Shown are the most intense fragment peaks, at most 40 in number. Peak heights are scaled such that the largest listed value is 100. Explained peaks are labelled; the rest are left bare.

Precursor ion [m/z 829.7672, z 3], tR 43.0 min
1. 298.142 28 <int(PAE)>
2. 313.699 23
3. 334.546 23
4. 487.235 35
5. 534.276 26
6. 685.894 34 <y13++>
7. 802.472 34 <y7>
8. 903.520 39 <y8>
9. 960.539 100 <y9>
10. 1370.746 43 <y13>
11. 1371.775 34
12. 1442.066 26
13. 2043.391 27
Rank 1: AMEAAGILMAASPAELGTTLQEALK [60%]
Measured neutral mass: 2486.280 Da

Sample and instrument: Sample source (organism): Myxococcus xanthus DK 1622. Protease used: trypsin. Acquisition details: instrument Orbitrap Exploris 480, fragmentation HCD.